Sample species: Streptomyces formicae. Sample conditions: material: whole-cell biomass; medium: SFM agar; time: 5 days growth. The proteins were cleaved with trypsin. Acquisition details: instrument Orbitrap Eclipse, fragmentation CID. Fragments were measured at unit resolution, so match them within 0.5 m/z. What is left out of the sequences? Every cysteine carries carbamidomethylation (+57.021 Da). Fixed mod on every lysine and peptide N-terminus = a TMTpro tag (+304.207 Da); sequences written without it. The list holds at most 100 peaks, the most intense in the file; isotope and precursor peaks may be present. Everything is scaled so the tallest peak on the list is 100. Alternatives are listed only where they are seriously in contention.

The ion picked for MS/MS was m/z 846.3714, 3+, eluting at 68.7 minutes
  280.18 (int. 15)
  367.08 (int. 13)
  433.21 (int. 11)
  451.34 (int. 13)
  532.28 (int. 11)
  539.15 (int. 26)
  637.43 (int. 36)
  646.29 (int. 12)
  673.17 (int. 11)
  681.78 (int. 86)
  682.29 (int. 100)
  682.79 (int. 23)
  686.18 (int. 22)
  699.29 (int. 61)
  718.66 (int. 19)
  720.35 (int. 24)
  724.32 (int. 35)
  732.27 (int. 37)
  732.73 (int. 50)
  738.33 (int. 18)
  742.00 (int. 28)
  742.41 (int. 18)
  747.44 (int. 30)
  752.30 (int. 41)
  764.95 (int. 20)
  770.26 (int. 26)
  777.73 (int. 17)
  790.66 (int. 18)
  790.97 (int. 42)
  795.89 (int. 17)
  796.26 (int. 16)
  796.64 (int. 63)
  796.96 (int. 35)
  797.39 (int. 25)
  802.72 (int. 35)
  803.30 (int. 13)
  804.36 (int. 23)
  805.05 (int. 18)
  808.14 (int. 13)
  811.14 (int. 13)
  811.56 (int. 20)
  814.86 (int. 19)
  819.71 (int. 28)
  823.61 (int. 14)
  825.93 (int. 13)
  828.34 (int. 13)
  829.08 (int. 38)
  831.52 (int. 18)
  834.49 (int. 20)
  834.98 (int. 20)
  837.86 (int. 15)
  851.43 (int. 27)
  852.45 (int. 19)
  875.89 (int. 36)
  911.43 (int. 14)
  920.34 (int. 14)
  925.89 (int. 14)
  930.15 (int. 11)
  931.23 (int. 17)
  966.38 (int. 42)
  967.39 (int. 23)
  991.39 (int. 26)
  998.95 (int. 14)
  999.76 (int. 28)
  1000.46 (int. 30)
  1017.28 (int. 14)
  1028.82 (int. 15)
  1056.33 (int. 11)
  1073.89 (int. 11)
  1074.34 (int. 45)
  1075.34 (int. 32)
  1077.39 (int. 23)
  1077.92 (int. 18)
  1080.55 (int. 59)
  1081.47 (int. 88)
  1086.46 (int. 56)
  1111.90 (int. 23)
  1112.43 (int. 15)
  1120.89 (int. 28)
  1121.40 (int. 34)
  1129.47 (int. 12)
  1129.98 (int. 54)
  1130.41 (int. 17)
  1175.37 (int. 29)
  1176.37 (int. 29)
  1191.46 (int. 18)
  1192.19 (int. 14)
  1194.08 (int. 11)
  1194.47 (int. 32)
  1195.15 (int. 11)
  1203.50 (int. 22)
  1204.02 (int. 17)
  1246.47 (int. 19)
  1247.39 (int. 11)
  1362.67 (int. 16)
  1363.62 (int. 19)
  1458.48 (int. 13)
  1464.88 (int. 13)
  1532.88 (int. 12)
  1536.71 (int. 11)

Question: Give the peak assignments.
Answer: 280.18 [y2] | 367.08 [y3] | 539.15 [y5] | 699.29 [y6] | 770.26 [y7] | 930.15 [y8] | 1017.28 [y9] | 1074.34 [y10] | 1175.37 [y11] | 1246.47 [y12] | 433.21 [b1] | 637.43 [b3] | 738.33 [b4] | 851.43 [b5] | 966.38 [b6] | 1080.55 [b7] | 1362.67 [b10] | 682.29 [b10(2+)] | 732.73 [b11(2+)] | 804.36 [b13(2+)] | 1028.82 [b17(2+)] | 1086.46 [b18(2+)] | 1129.98 [b19(2+)] | 834.49 [b5-NH3] | 967.39 [b6 13C] | 1075.34 [y10 13C] | 1247.39 [y12 13C]

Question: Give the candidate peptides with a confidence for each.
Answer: QGFTIDNPNATGSCACGDSFN - confident, 99%

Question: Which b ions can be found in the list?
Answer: b1, b3, b4, b5, b6, b7, b10, b11, b13, b17, b18 and b19.